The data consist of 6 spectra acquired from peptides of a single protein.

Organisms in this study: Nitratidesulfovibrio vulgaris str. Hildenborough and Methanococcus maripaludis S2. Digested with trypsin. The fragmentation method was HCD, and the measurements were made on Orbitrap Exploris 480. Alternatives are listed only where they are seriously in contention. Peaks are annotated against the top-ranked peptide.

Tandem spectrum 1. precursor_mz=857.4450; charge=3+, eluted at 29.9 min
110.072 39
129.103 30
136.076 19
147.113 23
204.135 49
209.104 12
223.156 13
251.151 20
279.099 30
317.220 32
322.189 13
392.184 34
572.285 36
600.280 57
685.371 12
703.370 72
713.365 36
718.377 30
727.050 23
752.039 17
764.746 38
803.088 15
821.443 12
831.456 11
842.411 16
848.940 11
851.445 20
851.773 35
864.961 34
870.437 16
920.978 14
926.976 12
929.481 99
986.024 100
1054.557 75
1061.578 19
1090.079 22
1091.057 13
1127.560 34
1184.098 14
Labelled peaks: y1 = 147.113, y2 = 204.135, y3 = 317.220, y8 = 718.377, y9 = 831.456, y16 2+ = 821.443, y17 2+ = 864.961, y18 2+ = 929.481, y19 2+ = 986.024, y20 2+ = 1054.557, y21 2+ = 1090.079, y21 3+ = 727.050, y22 3+ = 764.746, y23 3+ = 803.088, b2 = 279.099, b3 = 392.184, b5 = 600.280, b6 = 713.365, b7 = 842.411, b15 2+ = 870.437, b16 2+ = 926.976, b21 2+ = 1127.560, b22 2+ = 1184.098, y1-H2O = 129.103, a5 = 572.285, a6 = 685.371, precursor-H2O 3+ = 851.445, precursor-NH3 3+ = 851.773, internal-AH = 209.104, internal-HI-CO = 223.156, internal-HI = 251.151, internal-LAH = 322.189, immonium H = 110.072, immonium Y = 136.076
Best candidate: YDLAHIESGAIFREHIGGGTELGK
Assignment confidence: near certain, 99%
Lower-ranked matches: -

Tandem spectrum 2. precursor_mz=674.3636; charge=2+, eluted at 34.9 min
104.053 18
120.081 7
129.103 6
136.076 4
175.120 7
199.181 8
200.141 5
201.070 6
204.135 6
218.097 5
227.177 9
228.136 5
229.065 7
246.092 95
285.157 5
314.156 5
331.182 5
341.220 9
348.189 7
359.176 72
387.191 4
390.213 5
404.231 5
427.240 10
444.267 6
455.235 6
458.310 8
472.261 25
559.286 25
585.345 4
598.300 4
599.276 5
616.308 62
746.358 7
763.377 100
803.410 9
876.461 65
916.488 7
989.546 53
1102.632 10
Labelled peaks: y2 = 204.135, y4 = 348.189, y6 = 559.286, y7 = 616.308, y8 = 763.377, y9 = 876.461, y10 = 989.546, y11 = 1102.632, b2 = 246.092, b3 = 359.176, b4 = 472.261, b5 = 585.345, y1-H2O = 129.103, y7-H2O = 598.300, y7-NH3 = 599.276, y8-NH3 = 746.358, b2-NH3 = 229.065, b4-NH3 = 455.235, a2 = 218.097, a3 = 331.182, a4 = 444.267, internal-IL-CO = 199.181, internal-NI-CO = 200.141, internal-IL = 227.177, internal-NI = 228.136, internal-NIL = 341.220, immonium M = 104.053, immonium F = 120.081
Best candidate: MNILIFGPNGSGK
Assignment confidence: near certain, 99%
Lower-ranked matches: -

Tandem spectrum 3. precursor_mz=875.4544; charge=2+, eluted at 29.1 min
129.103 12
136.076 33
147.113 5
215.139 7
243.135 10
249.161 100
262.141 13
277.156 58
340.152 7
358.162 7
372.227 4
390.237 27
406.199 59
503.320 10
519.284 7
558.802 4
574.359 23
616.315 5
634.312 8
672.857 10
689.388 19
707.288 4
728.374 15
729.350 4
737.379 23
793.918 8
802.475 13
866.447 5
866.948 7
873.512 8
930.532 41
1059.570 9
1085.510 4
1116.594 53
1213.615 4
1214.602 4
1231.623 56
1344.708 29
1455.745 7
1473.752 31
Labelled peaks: y1 = 147.113, y2 = 262.141, y3 = 390.237, y4 = 503.320, y5 = 574.359, y6 = 689.388, y7 = 802.475, y8 = 873.512, y9 = 930.532, y10 = 1059.570, y11 = 1116.594, y11 2+ = 558.802, y12 = 1231.623, y12 2+ = 616.315, y13 = 1344.708, y13 2+ = 672.857, y14 = 1473.752, y14 2+ = 737.379, y15 2+ = 793.918, b2 = 277.156, b3 = 406.199, b4 = 519.284, b5 = 634.312, y1-H2O = 129.103, y3-H2O = 372.227, y12-H2O = 1213.615, y12-NH3 = 1214.602, y14-H2O = 1455.745, y14-H2O 2+ = 728.374, a2 = 249.161, precursor-H2O 2+ = 866.447, precursor-NH3 2+ = 866.948, internal-IE-CO = 215.139, internal-IE = 243.135, internal-ELD-H2O = 340.152, internal-ELD = 358.162, immonium Y = 136.076
Best candidate: YIELDGEGAIDAIKDK
Assignment confidence: near certain, 99%
Lower-ranked matches: -

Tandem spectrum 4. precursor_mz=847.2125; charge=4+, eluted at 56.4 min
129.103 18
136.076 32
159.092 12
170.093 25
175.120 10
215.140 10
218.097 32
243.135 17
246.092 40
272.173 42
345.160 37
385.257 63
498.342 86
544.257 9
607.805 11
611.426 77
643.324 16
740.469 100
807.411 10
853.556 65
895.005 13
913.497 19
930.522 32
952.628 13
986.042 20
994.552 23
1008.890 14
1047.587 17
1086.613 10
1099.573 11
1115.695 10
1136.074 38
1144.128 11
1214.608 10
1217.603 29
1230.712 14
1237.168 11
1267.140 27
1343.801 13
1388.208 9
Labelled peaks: y1 = 175.120, y2 = 272.173, y3 = 385.257, y4 = 498.342, y5 = 611.426, y6 = 740.469, y7 = 853.556, y8 = 952.628, y9 = 1115.695, y10 = 1230.712, y11 = 1343.801, y15 2+ = 895.005, y16 2+ = 930.522, y17 2+ = 994.552, y19 2+ = 1086.613, y20 2+ = 1144.128, y21 2+ = 1237.168, y27 3+ = 1047.587, b2 = 246.092, b3 = 345.160, b5 = 544.257, b8 = 913.497, b9 = 1099.573, b10 = 1214.608, b10 2+ = 607.805, b11 2+ = 643.324, b20 2+ = 1136.074, b21 2+ = 1217.603, b22 2+ = 1267.140, b24 2+ = 1388.208, y17-NH3 2+ = 986.042, a2 = 218.097, internal-IE-CO = 215.140, internal-IE = 243.135, immonium Y = 136.076, immonium W = 159.092
Best candidate: NMVQAQKLWDALQAEGMKLDYVIEILLPR
Assignment confidence: near certain, 99%
Lower-ranked matches: -

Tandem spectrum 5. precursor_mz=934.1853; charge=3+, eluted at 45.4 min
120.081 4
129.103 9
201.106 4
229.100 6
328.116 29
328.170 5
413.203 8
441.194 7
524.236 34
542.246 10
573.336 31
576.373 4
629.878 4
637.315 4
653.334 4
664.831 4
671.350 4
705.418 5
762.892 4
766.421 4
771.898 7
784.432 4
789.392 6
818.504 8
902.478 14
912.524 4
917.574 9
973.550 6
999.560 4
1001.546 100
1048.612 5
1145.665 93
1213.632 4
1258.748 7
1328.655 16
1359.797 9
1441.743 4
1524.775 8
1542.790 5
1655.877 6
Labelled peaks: y5 = 576.373, y6 = 705.418, y7 = 818.504, y8 = 917.574, y9 = 1048.612, y10 = 1145.665, y10 2+ = 573.336, y11 = 1258.748, y11 2+ = 629.878, y12 = 1359.797, b7 = 789.392, b8 = 902.478, b9 = 1001.546, b11 = 1213.632, b12 = 1328.655, b12 2+ = 664.831, b13 = 1441.743, b14 = 1542.790, b14 2+ = 771.898, b15 = 1655.877, y1-H2O = 129.103, b2-H2O = 201.106, b14-H2O = 1524.775, b14-H2O 2+ = 762.892, a9 = 973.550, internal-PM = 229.100, internal-PDD = 328.116, internal-PMV = 328.170, internal-PDDIT = 542.246, internal-PMVLET = 671.350, immonium F = 120.081
Best candidate: AFIERGDLVPDDITIPMVLETLKSK
Assignment confidence: near certain, 99%
Lower-ranked matches: -

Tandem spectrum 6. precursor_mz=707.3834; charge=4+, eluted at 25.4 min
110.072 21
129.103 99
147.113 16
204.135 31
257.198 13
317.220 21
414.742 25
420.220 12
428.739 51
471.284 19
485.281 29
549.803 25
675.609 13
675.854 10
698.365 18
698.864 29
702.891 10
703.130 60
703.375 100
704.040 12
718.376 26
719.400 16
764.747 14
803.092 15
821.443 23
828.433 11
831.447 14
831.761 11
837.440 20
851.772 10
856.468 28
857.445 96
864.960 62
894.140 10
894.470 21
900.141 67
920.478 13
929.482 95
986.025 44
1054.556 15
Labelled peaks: y1 = 147.113, y2 = 204.135, y3 = 317.220, y8 = 718.376, y16 2+ = 821.443, y17 2+ = 864.960, y18 2+ = 929.482, y19 2+ = 986.025, y20 2+ = 1054.556, y20 3+ = 703.375, y22 3+ = 764.747, y23 3+ = 803.092, y24 3+ = 857.445, y25 3+ = 900.141, b2 = 257.198, b2 2+ = 129.103, b7 = 856.468, b7 2+ = 428.739, b8 2+ = 485.281, b9 2+ = 549.803, b23 3+ = 837.440, b25 3+ = 894.140, y18-H2O 2+ = 920.478, precursor-NH3 4+ = 703.130, immonium H = 110.072, b25 3+ isotope = 894.470
Best candidate: KKYDLAHIESGAIFREHIGGGTELGK
Assignment confidence: near certain, 99%
Lower-ranked matches: -

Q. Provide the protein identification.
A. Adenylate kinase (adk, Q72AR0, Nitratidesulfovibrio vulgaris).

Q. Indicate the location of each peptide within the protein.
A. MNILIFGPNGSGK (1-13), KKYDLAHIESGAIFREHIGGGTELGK (22-47), YDLAHIESGAIFREHIGGGTELGK (24-47), AFIERGDLVPDDITIPMVLETLKSK (51-75), NMVQAQKLWDALQAEGMKLDYVIEILLPR (88-116), YIELDGEGAIDAIKDK (202-217).

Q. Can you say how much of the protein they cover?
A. The sequence coverage is 109 of 223 residues, equal to 49%.